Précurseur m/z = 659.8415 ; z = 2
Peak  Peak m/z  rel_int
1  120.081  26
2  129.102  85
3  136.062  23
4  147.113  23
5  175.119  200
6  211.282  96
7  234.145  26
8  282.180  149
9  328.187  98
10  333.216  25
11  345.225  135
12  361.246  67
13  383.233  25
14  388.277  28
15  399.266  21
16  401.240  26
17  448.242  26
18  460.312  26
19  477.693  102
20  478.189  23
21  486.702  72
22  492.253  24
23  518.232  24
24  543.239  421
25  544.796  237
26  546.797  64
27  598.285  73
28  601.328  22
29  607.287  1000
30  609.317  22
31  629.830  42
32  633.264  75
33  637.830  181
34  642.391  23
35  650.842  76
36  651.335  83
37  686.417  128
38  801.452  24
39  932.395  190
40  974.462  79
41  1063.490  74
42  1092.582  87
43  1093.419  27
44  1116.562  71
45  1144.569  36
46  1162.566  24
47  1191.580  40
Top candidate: TEHKDVLEGIR with a sodium ion in place of a proton (+21.982 Da); the site is not settled (fairly confident, 90%)
Observed mass: 1317.668 Da
Ions assigned: 175.119 = y(1), 345.225 = y(3), 686.417 = y(6), 801.452 = y(7), 609.317 = y(10)++, 518.232 = b(4), 633.264 = b(5), 974.462 = b(8), 1144.569 = b(10), 1116.562 = a(10), 650.842 = p-H2O++, 651.335 = p-NH3++

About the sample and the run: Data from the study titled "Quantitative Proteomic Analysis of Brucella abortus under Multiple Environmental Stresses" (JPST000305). In terms of species, the sample is from Brucella abortus. Sample details: strain: 104-M; material: cells. Digestion was done with trypsin. Spectrometer: Q Exactive.